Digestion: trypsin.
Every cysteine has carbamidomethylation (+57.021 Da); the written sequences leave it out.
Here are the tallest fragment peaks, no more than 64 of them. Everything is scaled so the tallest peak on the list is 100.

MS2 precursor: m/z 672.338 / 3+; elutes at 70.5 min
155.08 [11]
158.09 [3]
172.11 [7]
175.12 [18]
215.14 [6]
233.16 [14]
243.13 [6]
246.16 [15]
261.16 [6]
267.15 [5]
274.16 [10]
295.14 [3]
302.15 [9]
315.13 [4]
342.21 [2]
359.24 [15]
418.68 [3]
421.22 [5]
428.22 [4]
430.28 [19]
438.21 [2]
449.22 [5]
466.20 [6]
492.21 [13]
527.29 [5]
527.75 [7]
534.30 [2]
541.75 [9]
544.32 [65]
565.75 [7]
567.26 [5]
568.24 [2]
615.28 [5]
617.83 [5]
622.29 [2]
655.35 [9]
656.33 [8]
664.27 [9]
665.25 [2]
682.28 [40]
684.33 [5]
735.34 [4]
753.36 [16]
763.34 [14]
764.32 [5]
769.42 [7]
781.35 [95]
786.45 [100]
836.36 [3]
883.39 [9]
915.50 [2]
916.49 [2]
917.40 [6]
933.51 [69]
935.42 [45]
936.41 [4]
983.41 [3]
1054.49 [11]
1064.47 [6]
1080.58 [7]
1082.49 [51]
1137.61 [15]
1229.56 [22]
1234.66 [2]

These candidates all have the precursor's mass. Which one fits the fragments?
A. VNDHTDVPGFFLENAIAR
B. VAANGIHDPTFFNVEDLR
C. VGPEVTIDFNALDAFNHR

Pick A, VNDHTDVPGFFLENAIAR.

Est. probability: 0.99
Ion assignments: 786.45 y7+, 781.35 b7+, 933.51 y8+, 544.32 y5+, 1082.49 b10+, 935.42 b9+, 682.28 b6+, 1229.56 b11+, 430.28 y4+, 175.12 y1+, 753.36 a7+, 1137.61 y10+, 246.16 y2+, 359.24 y3+, 763.34 b7-H2O+, 233.16 internal FL-CO, 1054.49 a10+, 155.08 internal PG, 655.35 y6-H2O+, 541.75 b10++, 664.27 b6-H2O+, 302.15 internal PGF, 656.33 y6-NH3+, 1080.58 y9+, 769.42 y7-NH3+, 1064.47 b10-H2O+, 917.40 b9-H2O+, 466.20 b4+, 261.16 internal FL, 243.13 internal LE, 215.14 internal LE-CO, 527.29 y5-NH3+, 267.15 internal FF-CO, 449.22 internal PGFF, 764.32 b7-NH3+, 567.26 b5+, 615.28 b11++, 617.83 y11++, 428.22 internal LENA, 315.13 internal ENA, 295.14 internal FF, 158.09 y1-NH3+, 342.21 y3-NH3+, 1234.66 y11+, 916.49 y8-NH3+, 665.25 b6-NH3+, 915.50 y8-H2O+, 438.21 a4+